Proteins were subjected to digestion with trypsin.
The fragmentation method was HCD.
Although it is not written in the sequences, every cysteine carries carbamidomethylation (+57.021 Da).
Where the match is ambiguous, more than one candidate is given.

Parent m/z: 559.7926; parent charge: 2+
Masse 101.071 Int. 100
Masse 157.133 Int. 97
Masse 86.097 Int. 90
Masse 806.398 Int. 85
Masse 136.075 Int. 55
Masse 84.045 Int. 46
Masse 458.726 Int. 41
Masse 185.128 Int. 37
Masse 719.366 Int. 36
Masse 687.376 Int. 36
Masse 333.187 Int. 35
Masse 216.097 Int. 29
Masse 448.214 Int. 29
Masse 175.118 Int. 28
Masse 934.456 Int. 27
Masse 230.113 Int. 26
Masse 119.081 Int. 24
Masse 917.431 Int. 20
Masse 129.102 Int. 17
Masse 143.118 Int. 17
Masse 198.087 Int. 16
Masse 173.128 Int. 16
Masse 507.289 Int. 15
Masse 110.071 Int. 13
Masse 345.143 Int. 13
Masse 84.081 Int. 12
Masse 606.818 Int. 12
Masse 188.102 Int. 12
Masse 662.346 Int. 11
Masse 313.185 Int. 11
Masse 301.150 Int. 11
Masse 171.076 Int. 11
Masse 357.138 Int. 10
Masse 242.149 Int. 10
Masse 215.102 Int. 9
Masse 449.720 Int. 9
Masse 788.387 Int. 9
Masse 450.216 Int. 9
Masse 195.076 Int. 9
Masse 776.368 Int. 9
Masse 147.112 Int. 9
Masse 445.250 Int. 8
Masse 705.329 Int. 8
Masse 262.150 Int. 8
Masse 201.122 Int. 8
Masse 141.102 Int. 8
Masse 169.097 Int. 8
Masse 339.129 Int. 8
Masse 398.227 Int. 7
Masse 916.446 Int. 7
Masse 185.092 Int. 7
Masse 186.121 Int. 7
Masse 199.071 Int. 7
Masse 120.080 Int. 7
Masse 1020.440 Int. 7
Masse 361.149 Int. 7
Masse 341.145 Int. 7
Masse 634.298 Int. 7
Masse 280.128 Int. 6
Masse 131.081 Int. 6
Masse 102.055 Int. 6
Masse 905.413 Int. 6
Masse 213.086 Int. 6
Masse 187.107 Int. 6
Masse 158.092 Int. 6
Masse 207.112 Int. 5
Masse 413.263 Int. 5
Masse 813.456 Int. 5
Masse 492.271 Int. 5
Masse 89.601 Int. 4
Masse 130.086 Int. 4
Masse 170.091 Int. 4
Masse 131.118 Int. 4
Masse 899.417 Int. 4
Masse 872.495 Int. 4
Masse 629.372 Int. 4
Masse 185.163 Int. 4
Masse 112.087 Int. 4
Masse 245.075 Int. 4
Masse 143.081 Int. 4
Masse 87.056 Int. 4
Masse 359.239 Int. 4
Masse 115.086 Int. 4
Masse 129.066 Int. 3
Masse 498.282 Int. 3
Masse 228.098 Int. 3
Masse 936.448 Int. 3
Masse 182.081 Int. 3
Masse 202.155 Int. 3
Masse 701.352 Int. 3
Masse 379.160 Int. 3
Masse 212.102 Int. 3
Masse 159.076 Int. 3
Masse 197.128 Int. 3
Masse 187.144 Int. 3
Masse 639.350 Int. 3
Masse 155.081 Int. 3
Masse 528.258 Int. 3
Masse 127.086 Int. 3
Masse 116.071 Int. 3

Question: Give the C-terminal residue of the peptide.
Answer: Residue: arginine (R).

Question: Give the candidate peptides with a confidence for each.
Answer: ALQSGTLDASR 99%

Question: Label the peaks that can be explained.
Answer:
y1: 175.118
y2: 262.150
y3: 333.187
y4: 448.214
y6: 662.346
y7: 719.366
y8: 806.398
y9: 934.456
b2: 185.128
b3: 313.185
y1-NH3: 158.092
y7-H2O: 701.352
y8-H2O: 788.387
y9-H2O: 916.446
y9-NH3: 917.431
y9-H2O 2+: 458.726
a2: 157.133
internal GT-CO: 131.081
internal GT: 159.076
internal QS-CO: 188.102
internal QS-H2O: 198.087
internal QS: 216.097
internal LQ: 242.149
imm Q-NH3: 84.045
imm L/I: 86.097
imm Q: 101.071
imm R-NH3: 112.087

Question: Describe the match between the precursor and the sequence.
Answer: The theoretical value, m/z 559.7937, yields a relative error of -1.9 ppm.

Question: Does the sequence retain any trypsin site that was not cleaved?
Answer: Zero.